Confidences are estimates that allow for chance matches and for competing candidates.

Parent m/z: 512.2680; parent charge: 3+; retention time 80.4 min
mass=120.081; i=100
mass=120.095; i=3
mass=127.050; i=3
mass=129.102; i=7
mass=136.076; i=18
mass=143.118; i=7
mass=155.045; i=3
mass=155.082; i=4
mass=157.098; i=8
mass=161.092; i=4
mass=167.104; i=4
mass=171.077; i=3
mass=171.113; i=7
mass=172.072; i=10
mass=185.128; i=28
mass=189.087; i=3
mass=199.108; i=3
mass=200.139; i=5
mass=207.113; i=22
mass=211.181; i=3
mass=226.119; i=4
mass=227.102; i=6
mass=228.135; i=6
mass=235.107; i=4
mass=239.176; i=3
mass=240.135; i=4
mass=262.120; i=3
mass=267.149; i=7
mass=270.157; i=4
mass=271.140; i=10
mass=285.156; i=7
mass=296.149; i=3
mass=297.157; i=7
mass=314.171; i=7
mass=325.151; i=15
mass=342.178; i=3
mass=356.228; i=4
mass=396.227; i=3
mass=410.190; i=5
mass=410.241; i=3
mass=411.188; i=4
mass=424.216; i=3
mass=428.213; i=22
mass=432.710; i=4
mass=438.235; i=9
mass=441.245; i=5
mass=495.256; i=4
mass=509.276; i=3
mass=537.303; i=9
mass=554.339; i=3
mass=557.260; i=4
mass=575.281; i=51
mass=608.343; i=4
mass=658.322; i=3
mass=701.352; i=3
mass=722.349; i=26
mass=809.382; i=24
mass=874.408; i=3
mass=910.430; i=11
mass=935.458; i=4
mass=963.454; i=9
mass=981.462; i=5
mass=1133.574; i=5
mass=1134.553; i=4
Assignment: VGNLGLATSFFNER(+10.01) (prob. 99%)
Modifications: a heavy SILAC label on R14
Molecular formula: C62[13C]6H105N15[15N]4O21
Explained intensity: 73%
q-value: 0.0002
Protein match: ATP-dependent RNA helicase DDX3X (DDX3X, O00571)
Fragment ions:
y1 185.128
y2 314.171
y3 428.213
y4 575.281
y5 722.349
y6 809.382
y7 910.430
y8 981.462
b2 157.098
b3 271.140
b5 441.245
y3-NH3 411.188
y8-H2O 963.454
y10-NH3 1134.553
b5-NH3 424.216
b6-NH3 537.303
b7-NH3 608.343
a2 129.102
internal LG-CO 143.118
internal TS-CO 161.092
internal TS-H2O 171.077
internal LG 171.113
internal GN 172.072
internal TS 189.087
internal NL-CO 200.139
internal SF-CO 207.113
internal NL 228.135
internal SF 235.107
internal FN 262.120
internal GNL 285.156
internal GNLG 342.178
imm. F 120.081

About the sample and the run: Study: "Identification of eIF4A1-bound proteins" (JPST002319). Organism of origin: Homo sapiens. Recorded for this sample: strain: HEK293; material: cells; extract: streptavidin pulldown; silac mix: light naive cells vs heavy SBP-tagged eIF4A1-expressing cells. Digestion of the proteins employed trypsin. Instrument: Q Exactive.